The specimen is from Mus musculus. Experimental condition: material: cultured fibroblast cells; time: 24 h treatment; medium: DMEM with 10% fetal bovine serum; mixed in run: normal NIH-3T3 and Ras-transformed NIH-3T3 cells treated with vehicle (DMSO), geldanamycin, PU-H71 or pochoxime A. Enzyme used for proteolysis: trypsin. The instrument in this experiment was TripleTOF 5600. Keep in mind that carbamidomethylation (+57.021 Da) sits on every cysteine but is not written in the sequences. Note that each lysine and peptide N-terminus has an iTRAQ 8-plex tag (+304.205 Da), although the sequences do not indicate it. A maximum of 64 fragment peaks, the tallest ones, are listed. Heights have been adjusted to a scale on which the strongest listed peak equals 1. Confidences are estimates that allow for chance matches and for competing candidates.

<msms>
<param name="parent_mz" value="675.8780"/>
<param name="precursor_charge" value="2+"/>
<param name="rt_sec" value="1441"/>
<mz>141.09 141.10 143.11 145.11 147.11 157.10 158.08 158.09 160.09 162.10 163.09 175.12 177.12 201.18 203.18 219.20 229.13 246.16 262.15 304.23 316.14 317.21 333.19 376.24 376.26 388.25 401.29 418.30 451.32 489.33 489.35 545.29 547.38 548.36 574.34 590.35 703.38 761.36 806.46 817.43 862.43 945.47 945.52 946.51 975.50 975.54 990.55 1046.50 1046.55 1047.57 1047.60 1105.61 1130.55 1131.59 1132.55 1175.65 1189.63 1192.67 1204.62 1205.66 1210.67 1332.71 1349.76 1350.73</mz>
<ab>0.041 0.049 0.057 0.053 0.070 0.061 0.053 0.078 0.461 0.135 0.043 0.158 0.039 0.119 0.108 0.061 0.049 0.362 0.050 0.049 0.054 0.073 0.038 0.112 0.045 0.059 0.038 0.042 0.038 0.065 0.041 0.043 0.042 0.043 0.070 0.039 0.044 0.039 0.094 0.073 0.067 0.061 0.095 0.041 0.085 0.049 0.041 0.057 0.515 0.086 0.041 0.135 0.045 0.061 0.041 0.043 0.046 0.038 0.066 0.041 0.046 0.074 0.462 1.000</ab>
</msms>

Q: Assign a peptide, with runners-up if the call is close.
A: TLEELQSAR (high)

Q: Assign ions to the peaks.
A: 175.12 is y1+, 246.16 is y2+, 333.19 is y3+, 574.34 is y5+, 703.38 is y6+, 945.52 is y8+, 1105.61 is b7+, 158.09 is y1-NH3+, 229.13 is y2-NH3+

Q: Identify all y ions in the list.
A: y1, y2, y3, y5, y6 and y8.

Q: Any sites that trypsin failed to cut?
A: No, none.

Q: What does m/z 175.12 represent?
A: mz=175.12; ion=y1+; description=the last residue (R), charge 1+

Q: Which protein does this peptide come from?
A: Dynamin-binding protein (Dnmbp, Q6TXD4), residues 1149 to 1157.